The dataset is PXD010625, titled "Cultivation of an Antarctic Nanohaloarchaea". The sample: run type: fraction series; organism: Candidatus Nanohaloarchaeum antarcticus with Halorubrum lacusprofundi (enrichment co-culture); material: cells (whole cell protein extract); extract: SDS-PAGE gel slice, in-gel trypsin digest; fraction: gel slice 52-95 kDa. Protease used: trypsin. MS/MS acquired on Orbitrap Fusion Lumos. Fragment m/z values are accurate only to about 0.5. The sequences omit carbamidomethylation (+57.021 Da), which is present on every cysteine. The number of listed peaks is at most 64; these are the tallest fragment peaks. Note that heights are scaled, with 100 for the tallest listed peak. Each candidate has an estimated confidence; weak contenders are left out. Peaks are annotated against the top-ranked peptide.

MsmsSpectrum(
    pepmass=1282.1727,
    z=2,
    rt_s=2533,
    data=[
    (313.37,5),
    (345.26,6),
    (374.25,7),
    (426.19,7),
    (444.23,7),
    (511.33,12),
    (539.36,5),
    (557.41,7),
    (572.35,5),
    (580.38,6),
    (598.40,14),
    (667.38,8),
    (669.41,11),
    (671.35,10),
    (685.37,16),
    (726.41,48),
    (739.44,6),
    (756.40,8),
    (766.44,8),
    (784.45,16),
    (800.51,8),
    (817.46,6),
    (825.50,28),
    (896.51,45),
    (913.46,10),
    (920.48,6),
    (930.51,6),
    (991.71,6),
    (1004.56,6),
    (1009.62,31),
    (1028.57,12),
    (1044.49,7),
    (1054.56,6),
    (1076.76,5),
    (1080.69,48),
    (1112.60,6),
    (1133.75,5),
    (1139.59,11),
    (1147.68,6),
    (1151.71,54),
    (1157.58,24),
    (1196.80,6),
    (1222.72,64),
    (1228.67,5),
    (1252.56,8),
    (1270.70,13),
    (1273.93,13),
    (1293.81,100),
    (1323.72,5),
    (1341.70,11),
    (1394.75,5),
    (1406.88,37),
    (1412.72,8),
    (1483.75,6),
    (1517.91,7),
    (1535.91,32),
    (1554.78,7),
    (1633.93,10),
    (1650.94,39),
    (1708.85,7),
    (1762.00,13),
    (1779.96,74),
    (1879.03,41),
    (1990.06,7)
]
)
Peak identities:
- a4, 313.37
- y4, 374.25
- y5, 511.33
- b6-18, 539.36
- b6, 557.41
- y6-18, 580.38
- y6, 598.40
- b7-18, 667.38
- y7, 669.41
- b7, 685.37
- y8, 726.41
- a8, 756.40
- b8-18, 766.44
- b8, 784.45
- y9, 825.50
- y10, 896.51
- b9, 913.46
- y11-18, 991.71
- y11, 1009.62
- b10, 1028.57
- y12, 1080.69
- y13-18, 1133.75
- b11-18, 1139.59
- y13, 1151.71
- b11, 1157.58
- y14, 1222.72
- b12-18, 1252.56
- b12, 1270.70
- y15, 1293.81
- b13-18, 1323.72
- b13, 1341.70
- b14-18, 1394.75
- y16, 1406.88
- b14, 1412.72
- b15, 1483.75
- y17-18, 1517.91
- y17, 1535.91
- b16, 1554.78
- y18-17, 1633.93
- y18, 1650.94
- y19-18, 1762.00
- y19, 1779.96
- y20, 1879.03
- y21-17, 1990.06
Proposed sequence: LGGISEQVEDEIAAAALAVGASHAGVK (confidence 0.99)
Chemical formula: C110H183N31O39 | Theoretical neutral mass: 2562.3289 Da | Precursor error: +0.7 ppm | Matched intensity: 87% | Stretches of unproven order: L1-E6, A24-K27